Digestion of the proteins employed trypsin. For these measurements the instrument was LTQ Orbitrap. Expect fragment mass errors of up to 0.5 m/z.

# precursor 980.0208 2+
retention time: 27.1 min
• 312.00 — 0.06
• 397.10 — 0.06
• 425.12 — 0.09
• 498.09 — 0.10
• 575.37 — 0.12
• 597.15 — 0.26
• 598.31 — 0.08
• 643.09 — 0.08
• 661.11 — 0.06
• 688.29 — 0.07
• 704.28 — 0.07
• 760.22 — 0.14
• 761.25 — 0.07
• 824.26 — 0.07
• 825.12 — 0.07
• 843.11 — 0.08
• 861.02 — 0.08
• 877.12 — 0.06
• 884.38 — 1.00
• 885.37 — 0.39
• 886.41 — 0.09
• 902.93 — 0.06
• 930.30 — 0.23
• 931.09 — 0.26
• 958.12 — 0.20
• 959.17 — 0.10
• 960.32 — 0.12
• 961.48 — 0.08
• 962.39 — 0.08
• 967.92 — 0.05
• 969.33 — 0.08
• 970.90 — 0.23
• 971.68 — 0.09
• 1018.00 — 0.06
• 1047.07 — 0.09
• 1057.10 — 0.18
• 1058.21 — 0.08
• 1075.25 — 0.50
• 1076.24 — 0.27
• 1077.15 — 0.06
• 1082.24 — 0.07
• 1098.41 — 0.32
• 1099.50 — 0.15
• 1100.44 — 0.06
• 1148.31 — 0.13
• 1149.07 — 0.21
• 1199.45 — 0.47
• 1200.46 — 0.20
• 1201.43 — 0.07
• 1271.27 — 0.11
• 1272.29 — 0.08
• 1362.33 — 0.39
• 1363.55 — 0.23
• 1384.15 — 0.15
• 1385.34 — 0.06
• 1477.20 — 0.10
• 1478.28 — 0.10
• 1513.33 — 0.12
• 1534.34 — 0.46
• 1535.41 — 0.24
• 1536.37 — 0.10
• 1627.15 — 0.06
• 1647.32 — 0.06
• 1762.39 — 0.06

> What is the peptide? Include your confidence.
VPDIGDYTDVPVIEISVK
How sure: 99%

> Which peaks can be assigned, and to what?
884.38: y(8)
1075.25: b(10)
1199.45: y(11)
1534.34: y(14)
885.37: y(8) 13C
1362.33: y(12)
1098.41: y(10)
1076.24: b(10) 13C
597.15: b(6)
1535.41: y(14) 13C
930.30: y(17)^2
970.90: precursor-H2O^2
958.12: b(9)-H2O
1200.46: y(11) 13C
1057.10: b(10)-H2O
1099.50: y(10) 13C
760.22: b(7)
575.37: y(5)
1513.33: b(14)
1271.27: b(12)
959.17: b(9)-H2O 13C
425.12: b(4)
598.31: b(6) 13C
861.02: b(8)
843.11: b(8)-H2O
1272.29: b(12) 13C
1058.21: b(10)-H2O 13C
761.25: b(7) 13C
824.26: y(15)^2
688.29: y(6)
312.00: b(3)
397.10: a(4)

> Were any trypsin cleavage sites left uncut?
No, none.